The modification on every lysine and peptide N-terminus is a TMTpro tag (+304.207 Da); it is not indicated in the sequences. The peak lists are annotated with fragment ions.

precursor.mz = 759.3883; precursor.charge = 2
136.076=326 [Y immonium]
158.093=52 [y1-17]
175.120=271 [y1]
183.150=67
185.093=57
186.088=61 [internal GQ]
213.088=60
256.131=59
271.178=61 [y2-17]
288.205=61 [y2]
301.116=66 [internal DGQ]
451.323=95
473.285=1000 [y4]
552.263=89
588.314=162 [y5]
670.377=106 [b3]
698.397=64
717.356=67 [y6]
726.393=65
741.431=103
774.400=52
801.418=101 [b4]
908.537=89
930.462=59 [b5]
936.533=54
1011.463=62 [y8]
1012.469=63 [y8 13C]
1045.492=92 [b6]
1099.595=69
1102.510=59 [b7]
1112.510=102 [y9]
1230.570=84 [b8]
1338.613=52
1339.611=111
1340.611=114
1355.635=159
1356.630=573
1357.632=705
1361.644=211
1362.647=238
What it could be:
1) TTYMEDGQIR, 0.99
Error: +6.9 ppm
Explained intensity: 48%
Cleavages seen: 9 of 9
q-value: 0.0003
Taxon: Mus musculus
Measured neutral mass: 1516.762 Da
Residues whose order the peaks leave open: none

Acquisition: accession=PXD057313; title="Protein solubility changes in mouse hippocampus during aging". The sample material stems from Mus musculus. The sample: run type: fraction series; material: hippocampus; fraction: 27. The sample was digested using trypsin. MS2 spectra: HCD, acquired on Orbitrap Exploris 480.